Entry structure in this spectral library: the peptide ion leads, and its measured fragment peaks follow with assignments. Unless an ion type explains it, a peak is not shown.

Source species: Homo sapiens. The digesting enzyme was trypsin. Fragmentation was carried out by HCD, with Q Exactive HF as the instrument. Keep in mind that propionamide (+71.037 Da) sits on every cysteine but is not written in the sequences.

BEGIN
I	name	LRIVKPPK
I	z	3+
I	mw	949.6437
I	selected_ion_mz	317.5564
#ProductMz	Abund [%]	Annotation
70.066	68	P immonium
72.082	85	V immonium
74.061	8	y1²⁺
84.081	70	K-NH3 immonium
86.097	80	L/I immonium
101.108	5	K immonium
112.087	3	R-NH3 immonium
122.587	2	y2²⁺
129.103	100	y1-H2O
130.087	14	y1-NH3
147.113	34	y1
171.113	2	y3²⁺
226.155	34	y2-H2O
227.139	8	y2-NH3
228.171	6	int VK
244.166	87	y2
253.167	41	b2-NH3
270.193	24	b2
311.881	3	precursor-NH3³⁺
332.727	2	y6-NH3²⁺
341.237	8	y6²⁺
354.252	9	b6²⁺
402.776	3	b7²⁺
410.777	6	y7-NH3²⁺
419.288	19	y7²⁺
681.462	2	y6
707.495	12	b6
END
Est. probability: 95%

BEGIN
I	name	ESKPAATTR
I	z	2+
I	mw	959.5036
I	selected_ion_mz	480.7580
#ProductMz	Abund [%]	Annotation
70.066	7	P immonium
74.061	2	T immonium
84.045	3	E-H2O immonium
84.081	19	K-NH3 immonium
101.108	2	K immonium
102.056	1	a1
112.088	1	R-NH3 immonium
141.102	1	int PA-CO
158.092	1	y1-NH3
169.097	1	int PA
175.119	11	y1
189.088	1	a2
198.124	3	int SK-H2O
199.072	2	b2-H2O
216.135	12	int SK
276.167	1	y2
308.674	14	y6²⁺
327.166	3	b3-H2O
345.176	1	b3
364.209	2	y7-NH3²⁺
372.724	8	y7²⁺
377.216	2	y3
416.235	2	y8²⁺
424.218	2	b4-H2O
448.255	6	y4
471.755	35	precursor-H2O²⁺
519.290	9	y5
599.313	3	y6-NH3
616.342	100	y6
744.437	2	y7
END
Est. probability: 99%

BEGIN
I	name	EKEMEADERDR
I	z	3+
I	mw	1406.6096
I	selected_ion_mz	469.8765
#ProductMz	Abund [%]	Annotation
102.055	14	a1
112.087	5	R-NH3 immonium
175.119	29	y1
223.627	4	y3²⁺
233.096	4	int EM-CO
240.135	28	b2-H2O
243.080	3	int EM-H2O
258.145	4	b2
261.090	4	int EM
288.149	95	y4²⁺
290.145	3	y2
369.180	10	b3-H2O
381.181	16	y6²⁺
387.186	5	b3
426.864	6	y10³⁺
427.199	6	y10³⁺ 13C
436.692	4	y7-H2O²⁺
445.703	18	y7²⁺
463.875	37	precursor-H2O³⁺
500.217	4	b4-H2O
511.223	53	y8²⁺
558.262	3	y4-NH3
566.738	30	y9-H2O²⁺
575.288	4	y4
575.743	100	y9²⁺
629.257	3	b5-H2O
639.790	3	y10²⁺
673.290	4	y5-NH3
744.330	4	y6-NH3
815.325	6	b7-H2O
873.377	3	y7-NH3
END
Est. probability: 99%

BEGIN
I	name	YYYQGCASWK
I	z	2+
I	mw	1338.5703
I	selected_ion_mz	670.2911
#ProductMz	Abund [%]	Annotation
101.071	11	Q immonium
101.107	6	K immonium
129.102	47	y1-H2O
130.086	13	y1-NH3
136.076	100	Y immonium
147.113	23	y1
159.092	4	W immonium
299.139	64	a2
327.134	21	b2
333.192	4	y2
420.222	6	y3
491.260	5	y4
665.312	4	y5
722.329	31	y6
833.361	15	y7-NH3
850.386	11	y7
995.446	5	y8-H2O
1013.451	33	y8
1176.520	7	y9
END
Est. probability: 99%

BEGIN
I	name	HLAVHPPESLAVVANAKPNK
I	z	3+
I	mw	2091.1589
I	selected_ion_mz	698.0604
#ProductMz	Abund [%]	Annotation
147.113	31	y1
223.155	20	a2
251.151	34	b2
358.211	52	y3
421.252	23	b4
484.752	17	b9²⁺
530.317	21	a5
532.285	17	b10-H2O²⁺
541.294	27	b10²⁺
558.317	64	b5
576.811	100	b11²⁺
626.346	31	b12²⁺
671.376	21	y6
742.421	46	y7
767.937	52	y15²⁺
836.475	98	y16²⁺
841.493	33	y8
921.511	17	y18²⁺
940.569	24	y9
1011.597	18	y10
1152.608	23	b11
END
Est. probability: 99%